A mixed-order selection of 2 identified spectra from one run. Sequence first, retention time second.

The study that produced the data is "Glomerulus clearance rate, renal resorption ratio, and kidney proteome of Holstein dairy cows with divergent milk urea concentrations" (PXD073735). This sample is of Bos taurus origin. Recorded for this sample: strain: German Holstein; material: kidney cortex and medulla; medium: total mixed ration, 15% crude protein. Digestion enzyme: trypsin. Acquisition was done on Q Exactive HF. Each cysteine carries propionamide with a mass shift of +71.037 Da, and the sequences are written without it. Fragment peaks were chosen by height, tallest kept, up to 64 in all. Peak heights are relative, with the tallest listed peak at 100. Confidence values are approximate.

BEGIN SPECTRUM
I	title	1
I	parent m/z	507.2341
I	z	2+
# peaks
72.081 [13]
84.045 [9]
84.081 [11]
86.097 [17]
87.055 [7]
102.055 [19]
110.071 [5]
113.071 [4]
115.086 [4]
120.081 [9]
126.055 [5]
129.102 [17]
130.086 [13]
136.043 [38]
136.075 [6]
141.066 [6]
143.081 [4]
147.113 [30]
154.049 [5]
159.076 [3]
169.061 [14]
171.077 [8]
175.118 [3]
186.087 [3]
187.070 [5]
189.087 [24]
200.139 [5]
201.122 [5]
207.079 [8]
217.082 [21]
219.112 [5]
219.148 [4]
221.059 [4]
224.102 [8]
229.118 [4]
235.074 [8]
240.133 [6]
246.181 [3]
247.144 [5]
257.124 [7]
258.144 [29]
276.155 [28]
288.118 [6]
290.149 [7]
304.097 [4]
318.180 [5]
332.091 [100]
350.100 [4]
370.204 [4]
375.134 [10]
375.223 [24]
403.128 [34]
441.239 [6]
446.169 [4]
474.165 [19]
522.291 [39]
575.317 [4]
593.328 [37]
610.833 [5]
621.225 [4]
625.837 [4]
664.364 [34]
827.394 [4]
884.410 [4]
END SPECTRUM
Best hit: EGM[+31.9898]AAFVEK
Probability: 90%
Interpreted peaks:
y1+	147.113
y2+	276.155
y3+	375.223
y4+	522.291
y5+	593.328
y6+	664.364
y7+	827.394
y8+	884.410
b2+	187.070
b3+	350.100
y1-H2O+	129.102
y1-NH3+	130.086
y2-H2O+	258.144
y5-H2O+	575.317
b2-H2O+	169.061
b3-H2O+	332.091
b4-H2O+	403.128
b5-H2O+	474.165
b6-H2O+	621.225
a1+	102.055
a2+	159.076
internal AA-CO	115.086
internal AA	143.081
internal VE-CO	201.122
internal M[+31.9898]A-CO	207.079
internal AF	219.112
internal FV-CO	219.148
internal GM[+31.9898]	221.059
internal VE	229.118
internal M[+31.9898]A	235.074
internal FV	247.144
internal AAF	290.149
internal AFV	318.180
immonium V	72.081
immonium E-H2O	84.045
immonium K-NH3	84.081
immonium F	120.081
Eluted at 31.4 min

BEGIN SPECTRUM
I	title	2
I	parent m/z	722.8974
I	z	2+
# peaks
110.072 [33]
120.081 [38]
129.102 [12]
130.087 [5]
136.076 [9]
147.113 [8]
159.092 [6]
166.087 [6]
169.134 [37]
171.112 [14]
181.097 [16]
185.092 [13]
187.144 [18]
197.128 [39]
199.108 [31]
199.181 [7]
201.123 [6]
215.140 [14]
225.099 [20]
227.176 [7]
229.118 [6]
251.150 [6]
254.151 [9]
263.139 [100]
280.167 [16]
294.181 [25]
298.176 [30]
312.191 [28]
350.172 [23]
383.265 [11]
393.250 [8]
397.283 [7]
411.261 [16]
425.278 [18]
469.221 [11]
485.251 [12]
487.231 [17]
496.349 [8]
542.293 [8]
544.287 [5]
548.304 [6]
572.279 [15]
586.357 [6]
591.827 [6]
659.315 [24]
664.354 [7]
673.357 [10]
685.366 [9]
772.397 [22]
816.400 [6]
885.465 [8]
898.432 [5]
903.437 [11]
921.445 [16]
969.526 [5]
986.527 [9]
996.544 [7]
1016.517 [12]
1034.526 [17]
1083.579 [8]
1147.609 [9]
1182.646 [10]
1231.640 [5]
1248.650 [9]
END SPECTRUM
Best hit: VPTILSSFLHSPF
Probability: 99%
Interpreted peaks:
y1+	166.087
y2+	263.139
y3+	350.172
y4+	487.231
y8+	921.445
y9+	1034.526
y10+	1147.609
y11+	1248.650
y12++	673.357
b2+	197.128
b3+	298.176
b4+	411.261
b10++	548.304
b11+	1182.646
b11++	591.827
y4-H2O+	469.221
y7-H2O+	816.400
y8-H2O+	903.437
y9-H2O+	1016.517
y12-H2O++	664.354
b3-H2O+	280.167
b4-H2O+	393.250
a2+	169.134
a4+	383.265
internal PT-CO	171.112
internal PT-H2O	181.097
internal SP	185.092
internal TI-CO	187.144
internal PT	199.108
internal IL-CO	199.181
internal LS	201.123
internal TI	215.140
internal HS	225.099
internal IL	227.176
internal LH	251.150
internal PTI-H2O	294.181
internal PTI	312.191
internal PTIL	425.278
internal SFLH	485.251
immonium H	110.072
immonium F	120.081
Eluted at 89.9 min